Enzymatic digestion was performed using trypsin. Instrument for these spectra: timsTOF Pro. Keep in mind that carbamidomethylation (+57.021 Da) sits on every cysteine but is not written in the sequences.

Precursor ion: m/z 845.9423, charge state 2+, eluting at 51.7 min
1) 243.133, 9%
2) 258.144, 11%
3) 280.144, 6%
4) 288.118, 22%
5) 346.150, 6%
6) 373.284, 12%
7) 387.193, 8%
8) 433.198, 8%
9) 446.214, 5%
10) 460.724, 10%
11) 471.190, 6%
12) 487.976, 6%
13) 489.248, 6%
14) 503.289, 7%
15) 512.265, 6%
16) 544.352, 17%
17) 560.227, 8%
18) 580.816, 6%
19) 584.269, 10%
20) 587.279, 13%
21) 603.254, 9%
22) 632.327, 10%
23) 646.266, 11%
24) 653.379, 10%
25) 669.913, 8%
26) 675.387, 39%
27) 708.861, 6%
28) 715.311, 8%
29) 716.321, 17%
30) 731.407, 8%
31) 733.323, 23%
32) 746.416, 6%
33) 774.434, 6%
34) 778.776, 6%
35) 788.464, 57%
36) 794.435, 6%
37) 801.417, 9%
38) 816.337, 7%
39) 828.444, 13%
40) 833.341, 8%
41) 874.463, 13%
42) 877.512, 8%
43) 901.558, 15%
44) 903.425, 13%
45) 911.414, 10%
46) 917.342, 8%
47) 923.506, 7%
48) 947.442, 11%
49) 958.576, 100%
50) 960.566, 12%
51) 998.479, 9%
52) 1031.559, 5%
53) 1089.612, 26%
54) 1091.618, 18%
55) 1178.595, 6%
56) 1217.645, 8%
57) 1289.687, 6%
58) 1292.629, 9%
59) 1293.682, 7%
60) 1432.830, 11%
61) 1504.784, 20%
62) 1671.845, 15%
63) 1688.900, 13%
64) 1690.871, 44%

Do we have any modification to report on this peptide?
Negative.

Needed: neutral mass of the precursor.
Mass (neutral) 1689.870 Da, computed as (m/z − 1.00728) × 2.

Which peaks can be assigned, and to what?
{"y9": 958.576, "y7": 788.464, "y6": 675.387, "y10": 1089.612, "b7": 733.323, "int AES": 288.118, "y14": 1504.784, "y5": 544.352, "y8": 901.558, "b9": 903.425, "y3": 373.284, "b3": 258.144, "b6-H2O": 584.269, "b10-H2O": 998.479, "b7-H2O": 715.311, "b4": 387.193, "y13-NH3^2": 708.861}

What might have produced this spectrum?
SVAESQMGLIMNGLLK, probability 99%

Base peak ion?
m/z 958.576 represents y9, namely the last 9 residues (GLIMNGLLK), charge 1+.

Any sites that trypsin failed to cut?
It has none.

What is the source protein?
Transporter, SSS family (SAMN05444388_11019, A0A1M5SIZ8), residues 263 to 278 (shared; other genes: 1).

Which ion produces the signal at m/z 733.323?
m/z 733.323: b7, the first 7 residues (SVAESQM), charge 1+.